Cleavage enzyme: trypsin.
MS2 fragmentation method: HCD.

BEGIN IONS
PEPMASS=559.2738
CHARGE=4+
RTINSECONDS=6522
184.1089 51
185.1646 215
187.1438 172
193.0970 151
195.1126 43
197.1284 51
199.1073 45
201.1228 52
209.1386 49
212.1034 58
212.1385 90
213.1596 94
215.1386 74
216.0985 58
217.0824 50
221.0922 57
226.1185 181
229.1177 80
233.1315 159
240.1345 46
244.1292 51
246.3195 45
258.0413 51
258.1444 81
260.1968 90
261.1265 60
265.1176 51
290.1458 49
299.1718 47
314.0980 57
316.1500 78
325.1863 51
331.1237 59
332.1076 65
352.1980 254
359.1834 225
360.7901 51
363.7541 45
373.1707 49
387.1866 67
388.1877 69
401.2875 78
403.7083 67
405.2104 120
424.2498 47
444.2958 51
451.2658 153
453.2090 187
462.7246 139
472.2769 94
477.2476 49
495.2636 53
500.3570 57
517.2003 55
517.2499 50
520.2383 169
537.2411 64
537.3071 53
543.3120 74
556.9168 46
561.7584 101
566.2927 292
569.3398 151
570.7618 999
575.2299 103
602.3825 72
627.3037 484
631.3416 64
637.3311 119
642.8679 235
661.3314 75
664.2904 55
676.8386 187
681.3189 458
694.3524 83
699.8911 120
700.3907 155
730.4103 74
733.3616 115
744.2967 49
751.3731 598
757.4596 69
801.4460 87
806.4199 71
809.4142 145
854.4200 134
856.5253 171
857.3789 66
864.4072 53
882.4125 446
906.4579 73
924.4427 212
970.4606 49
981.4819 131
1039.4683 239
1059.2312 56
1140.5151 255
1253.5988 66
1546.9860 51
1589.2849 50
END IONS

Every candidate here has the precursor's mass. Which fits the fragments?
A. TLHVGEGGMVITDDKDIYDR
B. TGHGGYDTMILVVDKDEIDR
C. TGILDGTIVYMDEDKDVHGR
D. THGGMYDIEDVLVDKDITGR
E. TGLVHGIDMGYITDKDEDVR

The answer is TLHVGEGGMVITDDKDIYDR, option A. The b and y ion matches total 23 for A, 1 for B, 0 for C, 0 for D and 5 for E.

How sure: secure, 99%
Matched peaks: 185.1646 (internal VI-CO), 187.1438 (a2), 197.1284 (b2-H2O), 201.1228 (internal DI-CO), 213.1596 (internal VI), 215.1386 (b2), 217.0824 (internal TD), 229.1177 (internal DI), 244.1292 (internal DK), 290.1458 (y2), 314.0980 (internal TDD-H2O), 332.1076 (internal TDD), 352.1980 (b3), 405.2104 (y6(2+)), 451.2658 (b4), 453.2090 (y3), 462.7246 (y7(2+)), 520.2383 (y8(2+)), 561.7584 (y9-H2O(2+)), 566.2927 (y4), 570.7618 (y9(2+)), 627.3037 (y10(2+)), 637.3311 (b6), 664.2904 (y5-NH3), 676.8386 (y11(2+)), 681.3189 (y5), 694.3524 (b7), 733.3616 (b8-H2O), 751.3731 (b8), 809.4142 (y6), 854.4200 (a9), 864.4072 (b9-H2O), 882.4125 (b9), 924.4427 (y7), 981.4819 (b10), 1039.4683 (y8), 1140.5151 (y9), 1253.5988 (y10)